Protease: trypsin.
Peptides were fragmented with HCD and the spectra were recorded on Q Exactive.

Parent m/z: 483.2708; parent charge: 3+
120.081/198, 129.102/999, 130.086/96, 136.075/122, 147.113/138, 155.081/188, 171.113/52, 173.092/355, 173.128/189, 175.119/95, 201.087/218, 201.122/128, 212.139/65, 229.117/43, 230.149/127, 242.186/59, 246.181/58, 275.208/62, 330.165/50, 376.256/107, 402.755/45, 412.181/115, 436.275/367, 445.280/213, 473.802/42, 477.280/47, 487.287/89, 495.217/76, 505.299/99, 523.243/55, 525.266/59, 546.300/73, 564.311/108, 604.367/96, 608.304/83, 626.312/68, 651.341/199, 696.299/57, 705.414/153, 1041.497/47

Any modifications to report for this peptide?
None to report.

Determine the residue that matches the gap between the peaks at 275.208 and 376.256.
The gap equals 101.048 and corresponds to threonine (T), which has a residue mass of 101.048.

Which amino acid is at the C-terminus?
Lysine, written K.

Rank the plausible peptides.
EGKDLTVTVETKK [99%]

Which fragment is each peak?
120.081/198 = n/a, 129.102/999 = y1-H2O, 130.086/96 = y1-NH3, 136.075/122 = n/a, 147.113/138 = y1, 155.081/188 = n/a, 171.113/52 = n/a, 173.092/355 = n/a, 173.128/189 = n/a, 175.119/95 = n/a, 201.087/218 = n/a, 201.122/128 = n/a, 212.139/65 = n/a, 229.117/43 = n/a, 230.149/127 = n/a, 242.186/59 = n/a, 246.181/58 = n/a, 275.208/62 = y2, 330.165/50 = int(DLT), 376.256/107 = y3, 402.755/45 = n/a, 412.181/115 = b4-H2O, 436.275/367 = n/a, 445.280/213 = n/a, 473.802/42 = n/a, 477.280/47 = n/a, 487.287/89 = y4-H2O, 495.217/76 = n/a, 505.299/99 = y4, 523.243/55 = n/a, 525.266/59 = b5-H2O, 546.300/73 = n/a, 564.311/108 = n/a, 604.367/96 = y5, 608.304/83 = n/a, 626.312/68 = b6-H2O, 651.341/199 = n/a, 696.299/57 = n/a, 705.414/153 = y6, 1041.497/47 = n/a